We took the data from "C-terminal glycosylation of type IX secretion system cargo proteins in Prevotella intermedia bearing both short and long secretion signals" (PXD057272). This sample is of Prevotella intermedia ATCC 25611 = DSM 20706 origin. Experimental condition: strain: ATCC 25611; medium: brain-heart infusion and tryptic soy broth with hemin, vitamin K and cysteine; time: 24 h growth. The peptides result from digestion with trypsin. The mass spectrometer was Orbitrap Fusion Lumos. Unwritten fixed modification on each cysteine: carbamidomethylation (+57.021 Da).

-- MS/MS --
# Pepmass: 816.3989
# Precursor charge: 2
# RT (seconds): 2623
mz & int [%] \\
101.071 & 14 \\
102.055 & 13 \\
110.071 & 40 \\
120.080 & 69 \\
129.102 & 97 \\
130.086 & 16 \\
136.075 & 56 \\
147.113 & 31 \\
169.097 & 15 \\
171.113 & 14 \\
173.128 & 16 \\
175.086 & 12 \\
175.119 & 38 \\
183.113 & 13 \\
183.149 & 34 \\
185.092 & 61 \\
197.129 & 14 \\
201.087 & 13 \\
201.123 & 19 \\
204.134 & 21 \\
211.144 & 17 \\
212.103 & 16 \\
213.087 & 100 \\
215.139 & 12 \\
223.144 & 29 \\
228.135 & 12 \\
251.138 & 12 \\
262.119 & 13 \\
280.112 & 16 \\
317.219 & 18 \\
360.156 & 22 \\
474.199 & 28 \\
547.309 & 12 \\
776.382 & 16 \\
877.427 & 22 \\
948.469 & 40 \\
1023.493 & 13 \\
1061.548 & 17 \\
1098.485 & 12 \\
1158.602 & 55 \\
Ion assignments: 147.113: y1+, 204.134: y2+, 317.219: y3+, 547.309: y5+, 776.382: y7+, 877.427: y8+, 948.469: y9+, 1061.548: y10+, 1158.602: y11+, 213.087: b2+, 360.156: b3+, 474.199: b4+, 129.102: y1-H2O+, 130.086: y1-NH3+, 185.092: a2+, 171.113: int(LG), 183.149: int(PL-CO), 211.144: int(PL), 212.103: int(NP), 262.119: int(FN), 102.055: E immonium, 120.080: F immonium
Suggested sequence: [+26.0157]-GEFNPLATNDTELGK
P(correct): 85%
Calculated monoisotopic mass: 1630.7839 Da
Mass error: -0.4 ppm
Intensity explained: 67%
Backbone bonds with an ion: 11 of 14
Measured neutral mass: 1630.783 Da
Stretches of unproven order: G1-E2, N9-D10, T11-E12